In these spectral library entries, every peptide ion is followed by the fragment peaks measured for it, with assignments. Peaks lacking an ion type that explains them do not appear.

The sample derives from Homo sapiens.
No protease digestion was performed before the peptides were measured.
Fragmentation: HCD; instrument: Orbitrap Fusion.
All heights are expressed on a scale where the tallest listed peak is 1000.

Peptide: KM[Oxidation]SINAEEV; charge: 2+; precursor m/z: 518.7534
(84.044 423) [imm(E-18)]
(84.081 294) [imm(K-17)]
(86.096 146) [imm(L/I)]
(102.055 737) [imm(E)]
(118.086 727) [y1]
(212.140 70) [b2-64]
(229.118 783) [y2-18]
(247.129 284) [y2]
(276.138 72) [b2]
(331.171 48) [b6^2+]
(376.172 49) [y3]
(395.692 164) [b7^2+]
(451.209 56) [b8-18^2+]
(451.702 70) [b8-17^2+]
(460.213 672) [b8^2+]
(476.254 132) [b4]
(509.748 196) [parent-18^2+]
(573.271 68) [b5-17]
(590.297 281) [b5]
(597.336 64) [b6-64]
(644.307 68) [b6-17]
(661.334 474) [b6]
(726.379 131) [b7-64]
(772.364 60) [b7-18]
(773.351 66) [b7-17]
(790.376 1000) [b7]
(855.420 95) [b8-64]
(919.418 752) [b8]
Match probability: 0.99